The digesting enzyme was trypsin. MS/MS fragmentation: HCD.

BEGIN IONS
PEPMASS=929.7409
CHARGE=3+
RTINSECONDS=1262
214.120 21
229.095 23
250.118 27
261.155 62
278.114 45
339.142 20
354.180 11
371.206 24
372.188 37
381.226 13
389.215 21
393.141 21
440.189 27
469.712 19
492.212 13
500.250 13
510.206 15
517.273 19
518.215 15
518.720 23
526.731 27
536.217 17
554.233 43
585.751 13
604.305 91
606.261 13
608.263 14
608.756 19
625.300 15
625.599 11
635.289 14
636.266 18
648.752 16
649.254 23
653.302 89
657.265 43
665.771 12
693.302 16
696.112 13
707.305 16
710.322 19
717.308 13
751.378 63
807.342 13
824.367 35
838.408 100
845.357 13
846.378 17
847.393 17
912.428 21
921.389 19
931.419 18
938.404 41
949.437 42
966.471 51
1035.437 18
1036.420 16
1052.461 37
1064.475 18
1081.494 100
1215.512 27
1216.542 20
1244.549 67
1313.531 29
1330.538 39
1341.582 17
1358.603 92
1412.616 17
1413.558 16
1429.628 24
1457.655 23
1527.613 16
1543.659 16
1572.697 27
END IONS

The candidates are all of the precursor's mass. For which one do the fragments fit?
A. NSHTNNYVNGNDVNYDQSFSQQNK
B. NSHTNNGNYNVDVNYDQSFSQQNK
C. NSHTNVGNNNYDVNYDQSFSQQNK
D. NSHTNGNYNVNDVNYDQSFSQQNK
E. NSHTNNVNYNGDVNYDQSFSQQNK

Option C. b and y ions matched in the spectrum: 21 for A, 21 for B, 28 for C, 21 for D and 21 for E.

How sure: 99%
Peak annotations: 214.120 is int. NV | 229.095 is int. NN | 250.118 is int. NY-CO | 261.155 is y2 | 278.114 is int. NY | 339.142 is b3 | 371.206 is y3-H2O | 372.188 is y3-NH3 | 389.215 is y3 | 393.141 is int. NYD | 440.189 is b4 | 469.712 is b9²⁺ | 492.212 is int. NYDV | 500.250 is y4-NH3 | 517.273 is y4 | 518.215 is b10-NH3²⁺ | 526.731 is b10²⁺ | 536.217 is b5-H2O | 554.233 is b5 | 604.305 is y5 | 608.263 is b11²⁺ | 635.289 is b6-H2O | 636.266 is b6-NH3 | 653.302 is b6 | 657.265 is b12-NH3²⁺ | 665.771 is b12²⁺ | 693.302 is b7-NH3 | 710.322 is b7 | 751.378 is y6 | 807.342 is b8-NH3 | 824.367 is b8 | 838.408 is y7 | 845.357 is b15-NH3²⁺ | 921.389 is b9-NH3 | 938.404 is b9 | 949.437 is y8-NH3 | 966.471 is y8 | 1035.437 is b10-NH3 | 1052.461 is b10 | 1064.475 is y9-NH3 | 1081.494 is y9 | 1215.512 is b11 | 1216.542 is y21-NH3²⁺ | 1244.549 is y10 | 1313.531 is b12-NH3 | 1330.538 is b12 | 1341.582 is y11-NH3 | 1358.603 is y11 | 1429.628 is b13 | 1457.655 is y12 | 1543.659 is b14 | 1572.697 is y13